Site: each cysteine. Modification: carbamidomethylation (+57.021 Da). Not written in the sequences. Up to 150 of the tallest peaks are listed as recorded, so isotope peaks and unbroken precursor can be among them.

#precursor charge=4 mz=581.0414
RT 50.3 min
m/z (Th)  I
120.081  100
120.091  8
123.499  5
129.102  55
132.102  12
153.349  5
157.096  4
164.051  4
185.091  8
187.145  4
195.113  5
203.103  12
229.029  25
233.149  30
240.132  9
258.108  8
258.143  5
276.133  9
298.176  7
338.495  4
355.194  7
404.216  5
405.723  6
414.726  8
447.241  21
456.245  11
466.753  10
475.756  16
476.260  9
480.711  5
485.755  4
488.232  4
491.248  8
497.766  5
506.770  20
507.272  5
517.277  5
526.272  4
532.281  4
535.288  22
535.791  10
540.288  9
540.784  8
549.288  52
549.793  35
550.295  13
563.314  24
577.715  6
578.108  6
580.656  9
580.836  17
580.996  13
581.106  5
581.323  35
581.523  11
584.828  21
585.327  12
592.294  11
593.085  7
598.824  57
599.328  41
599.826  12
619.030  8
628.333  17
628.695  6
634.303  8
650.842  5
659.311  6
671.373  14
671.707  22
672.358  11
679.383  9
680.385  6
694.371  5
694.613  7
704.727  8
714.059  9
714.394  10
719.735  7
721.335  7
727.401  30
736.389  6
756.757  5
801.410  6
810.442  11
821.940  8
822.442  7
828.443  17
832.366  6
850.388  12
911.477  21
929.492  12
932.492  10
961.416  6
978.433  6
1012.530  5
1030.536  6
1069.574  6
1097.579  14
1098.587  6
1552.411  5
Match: KERPPAPSSFVFQEETKEQS
Certainty: confident, 99%
Modified residues: none; Molecular formula: C102H157N27O35; Calculated monoisotopic mass: 2320.1335 Da; Precursor mass error: +1.3 ppm; Protein match: A-kinase anchor protein 12 (AKAP12, Q02952); Observed mass: 2320.136 Da; Order not fixed by the main ion series: K1-E2, R3-A6, P7-S9, K17-S20
What each peak is: 120.081 = imm F, 240.132 = b2-H2O, 258.143 = b2, 466.753 = b9-H2O 2+, 475.756 = b9 2+, 476.260 = b9 2+ isotope, 480.711 = y8-H2O 2+, 488.232 = internal EETK, 491.248 = y4, 540.288 = b10-H2O 2+, 540.784 = b10-NH3 2+, 549.288 = b10 2+, 549.793 = b10 2+ isotope, 550.295 = b10 2+ 2nd isotope, 592.294 = y5, 598.824 = b11 2+, 599.328 = b11 2+ isotope, 599.826 = b11 2+ 2nd isotope, 672.358 = b12 2+, 679.383 = b6, 680.385 = b6 isotope, 721.335 = y6, 736.389 = b13 2+, 832.366 = y7-H2O, 850.388 = y7, 932.492 = b9-H2O, 961.416 = y8-NH3, 978.433 = y8, 1069.574 = a10, 1097.579 = b10, 1098.587 = b10 isotope

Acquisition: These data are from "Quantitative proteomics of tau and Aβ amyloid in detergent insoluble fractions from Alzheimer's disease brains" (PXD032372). Organism(s): Homo sapiens. Sarkosyl-insoluble pellets from frontal cortex of Alzheimer's disease brains were analysed by quantitative proteomics to measure amyloid-beta and tau peptides and their modifications. All runs are from AD brains; there is no control group. Conditions of this sample: material: frontal cortex; clinical group: Alzheimer's disease. The protein sample was treated with Lys-N for digestion. Acquisition: HCD on Orbitrap Eclipse.